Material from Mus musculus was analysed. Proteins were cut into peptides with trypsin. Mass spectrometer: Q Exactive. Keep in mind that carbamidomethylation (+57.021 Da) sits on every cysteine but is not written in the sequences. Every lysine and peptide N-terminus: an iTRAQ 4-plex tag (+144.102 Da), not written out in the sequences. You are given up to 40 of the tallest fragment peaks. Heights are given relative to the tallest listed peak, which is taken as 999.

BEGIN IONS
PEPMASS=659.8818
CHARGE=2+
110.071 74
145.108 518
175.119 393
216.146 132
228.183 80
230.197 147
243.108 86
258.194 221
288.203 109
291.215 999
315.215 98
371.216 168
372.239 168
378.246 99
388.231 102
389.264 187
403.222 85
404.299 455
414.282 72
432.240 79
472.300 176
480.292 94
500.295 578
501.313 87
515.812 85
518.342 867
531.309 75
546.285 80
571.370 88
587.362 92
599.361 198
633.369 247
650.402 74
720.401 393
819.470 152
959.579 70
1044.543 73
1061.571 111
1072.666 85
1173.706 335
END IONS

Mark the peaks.
291.215 y1 +K
404.299 y2 +I
518.342 y3 +N
633.369 y4 +N[Deamidated]
720.401 y5 +S
819.470 y6 +V
1061.571 y8 +NQ
258.194 b1 +L
372.239 b2 +N
500.295 b3 +Q
599.361 b4 +V
501.313 y3-NH3
1044.543 y8-NH3
230.197 a1
472.300 a3
571.370 a4
243.108 NQ internal
145.108 intact tag

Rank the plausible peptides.
* LNQVSN[Deamidated]NIK - 0.95

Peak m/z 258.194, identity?
The peak at m/z 258.194 belongs to b1, i.e. the first residue (L), charge 1+.

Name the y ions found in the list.
y1, y2, y3, y4, y5, y6 and y8.